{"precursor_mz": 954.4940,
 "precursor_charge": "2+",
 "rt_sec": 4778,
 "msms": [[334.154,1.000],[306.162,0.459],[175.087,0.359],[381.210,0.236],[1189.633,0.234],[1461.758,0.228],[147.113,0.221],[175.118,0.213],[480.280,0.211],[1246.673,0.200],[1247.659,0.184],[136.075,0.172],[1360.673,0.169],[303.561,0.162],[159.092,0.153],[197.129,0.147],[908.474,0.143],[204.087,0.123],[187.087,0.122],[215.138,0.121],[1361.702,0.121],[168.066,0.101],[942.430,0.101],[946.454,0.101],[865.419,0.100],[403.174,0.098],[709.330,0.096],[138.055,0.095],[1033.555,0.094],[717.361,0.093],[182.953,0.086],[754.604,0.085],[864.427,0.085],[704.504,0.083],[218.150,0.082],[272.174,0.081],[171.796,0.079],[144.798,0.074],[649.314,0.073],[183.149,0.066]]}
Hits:
- FWITNGPDADVLVVYAK (0.99)
PTMs: none; Elemental formula: C91H134N20O25; Error: -5.0 ppm; Matched intensity: 52%; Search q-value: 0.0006; From protein: Isovaleryl-CoA dehydrogenase, mitochondrial (IVD, Q3SZI8); Protein's organism: Bos taurus; Order not shown by the fragments: F1-W2, T4-N5, P7-V13
Peak identities:
136.075  immonium Y
147.113  y1
159.092  immonium W
197.129  internal IT-H2O
215.138  internal IT
218.150  y2
306.162  a2
334.154  b2
381.210  y3
480.280  y4
1189.633  y11
1246.673  y12
1461.758  y14

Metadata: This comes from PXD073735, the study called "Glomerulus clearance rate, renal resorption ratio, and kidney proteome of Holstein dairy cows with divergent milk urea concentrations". Species: Bos taurus. Recorded for this sample: strain: German Holstein; material: kidney cortex and medulla; medium: total mixed ration, 15% crude protein. Proteins were subjected to digestion with trypsin. Tandem mass spectra were obtained on Q Exactive HF.